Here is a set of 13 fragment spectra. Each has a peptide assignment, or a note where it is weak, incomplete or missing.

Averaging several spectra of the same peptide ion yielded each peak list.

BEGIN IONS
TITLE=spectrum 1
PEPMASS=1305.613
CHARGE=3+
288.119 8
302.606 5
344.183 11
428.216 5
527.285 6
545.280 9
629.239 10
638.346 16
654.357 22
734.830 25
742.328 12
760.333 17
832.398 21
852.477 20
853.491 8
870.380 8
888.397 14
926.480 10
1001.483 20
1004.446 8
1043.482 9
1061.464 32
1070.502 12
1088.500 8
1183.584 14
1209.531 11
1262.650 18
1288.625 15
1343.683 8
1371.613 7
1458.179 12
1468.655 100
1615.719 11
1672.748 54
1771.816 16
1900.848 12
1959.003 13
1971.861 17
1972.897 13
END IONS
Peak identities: 288.119 is b3, 344.183 is internal-TEL, 545.280 is y4, 629.239 is b6-H2O, 734.830 is y13++, 742.328 is b7-H2O, 760.333 is b7, 832.398 is y7, 870.380 is b8-H2O, 888.397 is b8, 1001.483 is b9, 1004.446 is y9, 1061.464 is y10, 1070.502 is b10-H2O, 1088.500 is b10, 1183.584 is b11-H2O, 1371.613 is y12, 1468.655 is y13, 1615.719 is y14, 1672.748 is y15, 1771.816 is y16, 1900.848 is y17, 1971.861 is y18
Peptide call: TGEETELQLSLLGSQDEIAEVGFPYFGGDGTEHFNK (90%)
Bonds covered: 16 of 35

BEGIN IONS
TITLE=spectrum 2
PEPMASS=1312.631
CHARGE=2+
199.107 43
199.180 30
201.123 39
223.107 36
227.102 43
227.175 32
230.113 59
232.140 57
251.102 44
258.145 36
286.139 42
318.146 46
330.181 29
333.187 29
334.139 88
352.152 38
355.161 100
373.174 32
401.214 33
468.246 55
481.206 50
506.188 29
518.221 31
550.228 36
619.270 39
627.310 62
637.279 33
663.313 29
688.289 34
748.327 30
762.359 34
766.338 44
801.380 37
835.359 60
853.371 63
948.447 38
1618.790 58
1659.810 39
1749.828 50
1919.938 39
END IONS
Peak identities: 232.140 is y2, 333.187 is y3, 688.289 is b7-NH3, 801.380 is y16-NH3++, 1618.790 is y16, 1749.828 is y17, 1919.938 is y19
Peptide call: SVNSM(+15.99)GLGIMGGGSLEEALTELETGR (60%)

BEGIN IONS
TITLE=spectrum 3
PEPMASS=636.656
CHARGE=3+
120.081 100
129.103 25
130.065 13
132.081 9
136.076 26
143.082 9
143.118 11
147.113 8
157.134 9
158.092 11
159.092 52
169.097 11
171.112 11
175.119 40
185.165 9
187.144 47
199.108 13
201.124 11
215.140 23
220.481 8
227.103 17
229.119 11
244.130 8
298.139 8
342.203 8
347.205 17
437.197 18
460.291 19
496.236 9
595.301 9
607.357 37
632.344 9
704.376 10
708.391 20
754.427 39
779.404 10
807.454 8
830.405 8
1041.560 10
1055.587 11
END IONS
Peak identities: 120.081 is imm. F, 158.092 is y1-NH3, 159.092 is imm. W, 169.097 is internal-PA, 175.119 is y1, 187.144 is a2, 199.108 is internal-EP-CO, 215.140 is b2, 227.103 is internal-EP, 298.139 is internal-PAE, 347.205 is y3, 460.291 is y4, 496.236 is internal-PPAET, 607.357 is y5, 754.427 is y6, 1041.560 is y8
Peptide call: TLEEPPAETWFFLATR (90%)
Bonds covered: 7 of 15

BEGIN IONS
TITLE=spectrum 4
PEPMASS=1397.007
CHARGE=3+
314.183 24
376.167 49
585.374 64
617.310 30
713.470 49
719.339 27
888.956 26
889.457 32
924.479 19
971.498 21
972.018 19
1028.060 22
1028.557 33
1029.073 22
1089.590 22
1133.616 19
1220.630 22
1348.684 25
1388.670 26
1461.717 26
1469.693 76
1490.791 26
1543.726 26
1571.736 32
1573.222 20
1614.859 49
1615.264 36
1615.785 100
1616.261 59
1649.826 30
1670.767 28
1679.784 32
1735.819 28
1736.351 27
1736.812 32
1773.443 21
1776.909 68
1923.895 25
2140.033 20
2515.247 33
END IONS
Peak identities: 376.167 is internal-PFM, 585.374 is y5, 617.310 is internal-PFMLQ, 713.470 is y6, 719.339 is b6, 889.457 is y15++, 1089.590 is y9, 1220.630 is y10, 1348.684 is b12, 1469.693 is y25++, 1571.736 is y27++, 1615.264 is y28++, 1615.785 is y28++ isotope, 1616.261 is y28++ 2nd isotope, 1649.826 is y14, 1670.767 is y29-NH3++, 1735.819 is y30++, 1923.895 is y16-NH3, 2140.033 is y18
Peptide call: TEIPFMLQSGFPSEEEQVAQYQGMLQMFNDKPVTLR (90%)
Bonds covered: 12 of 35

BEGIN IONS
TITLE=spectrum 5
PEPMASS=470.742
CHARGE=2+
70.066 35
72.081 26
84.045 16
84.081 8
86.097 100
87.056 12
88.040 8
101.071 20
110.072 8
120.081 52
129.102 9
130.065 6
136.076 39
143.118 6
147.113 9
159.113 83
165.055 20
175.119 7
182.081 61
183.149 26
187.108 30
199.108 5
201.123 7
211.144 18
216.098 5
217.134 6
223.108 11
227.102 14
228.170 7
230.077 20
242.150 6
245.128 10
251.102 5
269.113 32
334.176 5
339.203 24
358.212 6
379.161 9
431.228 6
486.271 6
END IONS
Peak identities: 70.066 is imm. P, 72.081 is imm. V, 84.045 is imm. Q-NH3, 86.097 is imm. L/I, 101.071 is imm. Q, 120.081 is imm. F, 136.076 is imm. Y, 159.113 is a2, 182.081 is y1, 183.149 is internal-PI-CO, 187.108 is b2, 211.144 is internal-PI, 216.098 is internal-QS, 217.134 is internal-FP-CO, 242.150 is internal-IQ, 245.128 is internal-FP, 251.102 is y2-H2O, 269.113 is y2, 334.176 is b3, 339.203 is internal-PIQ, 358.212 is internal-FPI, 379.161 is y3-H2O, 431.228 is b4, 486.271 is internal-FPIQ
Peptide call: SVFPIQSY (99%)
Bonds covered: 5 of 7

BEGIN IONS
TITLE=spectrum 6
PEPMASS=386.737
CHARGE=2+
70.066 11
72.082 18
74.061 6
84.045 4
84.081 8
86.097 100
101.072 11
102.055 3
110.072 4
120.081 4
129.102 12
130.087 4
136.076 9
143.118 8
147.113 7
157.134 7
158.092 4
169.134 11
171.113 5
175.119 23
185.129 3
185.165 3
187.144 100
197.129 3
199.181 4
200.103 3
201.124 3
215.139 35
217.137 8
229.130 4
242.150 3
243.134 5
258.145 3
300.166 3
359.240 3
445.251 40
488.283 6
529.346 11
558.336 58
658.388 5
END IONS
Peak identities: 74.061 is a1, 86.097 is imm. L/I, 143.118 is internal-LG-CO, 158.092 is y1-NH3, 171.113 is internal-LG, 175.119 is y1, 187.144 is a2, 197.129 is b2-H2O, 200.103 is internal-GAA, 215.139 is b2, 229.130 is y2-NH3, 242.150 is internal-LGA, 300.166 is y3-NH3, 445.251 is y5, 558.336 is y6
Peptide call: TLLGAAAR (90%)
Bonds covered: 3 of 7

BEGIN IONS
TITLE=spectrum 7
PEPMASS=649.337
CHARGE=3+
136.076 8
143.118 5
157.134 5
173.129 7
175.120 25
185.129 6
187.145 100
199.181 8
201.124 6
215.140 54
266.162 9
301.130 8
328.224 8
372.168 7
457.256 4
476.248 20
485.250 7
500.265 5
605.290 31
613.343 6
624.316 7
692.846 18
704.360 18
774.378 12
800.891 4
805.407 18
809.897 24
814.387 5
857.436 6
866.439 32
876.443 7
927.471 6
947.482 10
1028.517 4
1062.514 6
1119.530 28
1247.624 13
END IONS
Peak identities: 136.076 is imm. Y, 157.134 is internal-IA-CO, 173.129 is internal-TV-CO, 175.120 is y1, 185.129 is internal-IA, 187.145 is a2, 201.124 is internal-TV, 215.140 is b2, 266.162 is internal-HK, 301.130 is internal-YH, 328.224 is b3, 372.168 is internal-AYH, 476.248 is y4, 485.250 is internal-IAYH, 500.265 is b9++, 605.290 is y5, 624.316 is y12++, 692.846 is y13++, 704.360 is y6, 774.378 is y14++, 800.891 is y15-H2O++, 805.407 is y7, 809.897 is y15++, 857.436 is y16-H2O++, 866.439 is y16++, 876.443 is y8, 947.482 is y9, 1062.514 is y10, 1119.530 is y11, 1247.624 is y12
Peptide call: TLIAYHKGDAATVESVDR (99%)
Bonds covered: 14 of 17

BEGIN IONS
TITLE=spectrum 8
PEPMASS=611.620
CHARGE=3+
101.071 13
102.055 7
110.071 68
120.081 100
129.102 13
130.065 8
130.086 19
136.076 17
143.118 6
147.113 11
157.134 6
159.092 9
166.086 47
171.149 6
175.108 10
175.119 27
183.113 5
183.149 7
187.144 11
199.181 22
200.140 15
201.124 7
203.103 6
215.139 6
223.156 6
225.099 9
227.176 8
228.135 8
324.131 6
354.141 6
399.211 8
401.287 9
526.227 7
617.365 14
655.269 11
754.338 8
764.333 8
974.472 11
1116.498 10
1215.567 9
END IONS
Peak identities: 101.071 is imm. Q, 102.055 is imm. E, 110.071 is imm. H, 120.081 is imm. F, 166.086 is y1, 175.108 is a2, 200.140 is internal-QV-CO, 203.103 is b2, 225.099 is internal-HS, 228.135 is internal-QV, 324.131 is internal-GEH, 354.141 is internal-HSE, 526.227 is b5, 655.269 is b6, 754.338 is b7, 974.472 is y8-H2O, 1116.498 is b10, 1215.567 is b11
Peptide call: TTGEHEVSFQVHSEVF (90%)
Bonds covered: 7 of 15

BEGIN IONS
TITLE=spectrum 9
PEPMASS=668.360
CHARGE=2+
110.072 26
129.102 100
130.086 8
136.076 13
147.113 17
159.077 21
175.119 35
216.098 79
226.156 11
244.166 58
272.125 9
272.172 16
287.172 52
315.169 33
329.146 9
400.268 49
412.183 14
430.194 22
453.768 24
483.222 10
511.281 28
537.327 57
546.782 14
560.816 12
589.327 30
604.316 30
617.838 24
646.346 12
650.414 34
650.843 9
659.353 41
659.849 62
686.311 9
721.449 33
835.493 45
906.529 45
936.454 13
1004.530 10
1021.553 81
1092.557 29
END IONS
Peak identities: 110.072 is imm. H, 129.102 is y1-H2O, 130.086 is y1-NH3, 147.113 is y1, 159.077 is b2, 216.098 is b3, 226.156 is y2-H2O, 244.166 is y2, 272.125 is internal-GVD, 287.172 is a4, 315.169 is b4, 329.146 is internal-GGVD, 400.268 is y3, 412.183 is b5-H2O, 430.194 is b5, 453.768 is y8++, 483.222 is b6-H2O, 511.281 is y9++, 537.327 is y4, 546.782 is b11++, 560.816 is y10++, 589.327 is y11++, 617.838 is y12++, 650.414 is y5, 659.353 is precursor-H2O++, 659.849 is precursor-NH3++, 686.311 is b8, 721.449 is y6, 835.493 is y7, 906.529 is y8, 936.454 is b10, 1004.530 is y9-NH3, 1021.553 is y9, 1092.557 is b11
Peptide call: TGGVDANALHRPK (99%)
Bonds covered: 12 of 12

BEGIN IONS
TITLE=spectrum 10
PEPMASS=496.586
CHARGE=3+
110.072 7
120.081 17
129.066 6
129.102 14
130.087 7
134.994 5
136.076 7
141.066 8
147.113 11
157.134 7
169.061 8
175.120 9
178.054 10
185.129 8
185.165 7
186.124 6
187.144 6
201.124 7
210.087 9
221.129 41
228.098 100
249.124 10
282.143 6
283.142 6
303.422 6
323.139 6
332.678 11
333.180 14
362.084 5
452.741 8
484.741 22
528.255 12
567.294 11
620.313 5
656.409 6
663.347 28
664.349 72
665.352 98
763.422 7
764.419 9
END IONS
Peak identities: 110.072 is imm. H, 120.081 is imm. F, 175.120 is y1, 221.129 is a2, 249.124 is b2, 452.741 is y8-CH4SO++, 484.741 is y8++, 528.255 is y9++, 620.313 is y11++
Peptide call: TFAISPGHM(+15.99)NQLR (90%)
Bonds covered: 4 of 12

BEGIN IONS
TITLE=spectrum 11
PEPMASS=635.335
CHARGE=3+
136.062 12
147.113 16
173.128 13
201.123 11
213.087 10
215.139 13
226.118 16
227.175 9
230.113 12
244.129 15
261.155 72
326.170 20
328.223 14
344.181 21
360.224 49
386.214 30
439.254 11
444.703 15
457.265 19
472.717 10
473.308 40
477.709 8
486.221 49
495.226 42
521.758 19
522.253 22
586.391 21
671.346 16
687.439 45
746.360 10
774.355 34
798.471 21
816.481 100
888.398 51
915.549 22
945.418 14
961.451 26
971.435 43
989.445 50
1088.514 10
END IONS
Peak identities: 147.113 is y1, 173.128 is internal-TV-CO, 201.123 is internal-TV, 213.087 is b2-NH3, 215.139 is internal-TL, 227.175 is internal-LL, 230.113 is b2, 244.129 is y2-NH3, 261.155 is y2, 326.170 is internal-ETL-H2O, 328.223 is internal-TLL, 344.181 is internal-ETL, 360.224 is y3, 386.214 is b3, 444.703 is b8++, 457.265 is internal-ETLL, 473.308 is y4, 486.221 is b9-H2O++, 495.226 is b9++, 586.391 is y5, 671.346 is b6, 687.439 is y6, 746.360 is a7, 774.355 is b7, 798.471 is y7-H2O, 816.481 is y7, 888.398 is b8, 915.549 is y8, 961.451 is a9, 971.435 is b9-H2O, 989.445 is b9, 1088.514 is b10
Peptide call: TQRPSTCNTVETLLVNK (99%)
Bonds covered: 13 of 16

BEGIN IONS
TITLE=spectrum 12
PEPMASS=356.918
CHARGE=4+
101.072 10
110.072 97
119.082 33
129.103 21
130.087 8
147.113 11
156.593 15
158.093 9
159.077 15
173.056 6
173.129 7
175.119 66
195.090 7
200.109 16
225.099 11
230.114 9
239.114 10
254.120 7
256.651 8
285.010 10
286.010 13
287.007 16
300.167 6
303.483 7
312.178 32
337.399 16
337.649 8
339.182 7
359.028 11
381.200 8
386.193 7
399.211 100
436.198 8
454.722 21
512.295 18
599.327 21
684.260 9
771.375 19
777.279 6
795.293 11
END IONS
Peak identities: 101.072 is imm. Q, 110.072 is imm. H, 156.593 is y2++, 158.093 is y1-NH3, 173.056 is internal-GN(+0.98), 175.119 is y1, 195.090 is internal-HG, 200.109 is y3++, 225.099 is internal-SH, 230.114 is b2, 239.114 is internal-TH, 256.651 is y4++, 300.167 is y5++, 303.483 is y8+++, 312.178 is y2, 381.200 is y3-H2O, 386.193 is y7++, 399.211 is y3, 454.722 is y8++, 512.295 is y4, 599.327 is y5, 771.375 is y7
Peptide call: TQDATHGN(+0.98)SLSHR (99%)
Bonds covered: 8 of 12

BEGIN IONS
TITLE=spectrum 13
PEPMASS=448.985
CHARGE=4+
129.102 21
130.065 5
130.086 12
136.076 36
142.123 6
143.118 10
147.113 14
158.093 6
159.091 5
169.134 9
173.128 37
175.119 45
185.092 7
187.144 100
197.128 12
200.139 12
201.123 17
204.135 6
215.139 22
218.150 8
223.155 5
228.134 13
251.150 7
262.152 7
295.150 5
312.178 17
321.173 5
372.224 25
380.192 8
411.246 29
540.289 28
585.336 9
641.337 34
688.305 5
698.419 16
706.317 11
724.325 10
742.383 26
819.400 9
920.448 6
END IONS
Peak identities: 158.093 is y1-NH3, 175.119 is y1, 187.144 is a2, 197.128 is b2-H2O, 215.139 is b2, 223.155 is internal-LH-CO, 251.150 is internal-LH, 295.150 is y2-NH3, 312.178 is y2, 321.173 is y5++, 380.192 is internal-ELH, 411.246 is y3, 540.289 is y4, 641.337 is y5, 742.383 is y6, 819.400 is b8-H2O, 920.448 is b9-H2O
Peptide call: TLELHADGTLTTEVHR (90%)
Bonds covered: 7 of 15

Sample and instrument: The sample under study is from Escherichia coli. Spectra were acquired by HCD fragmentation.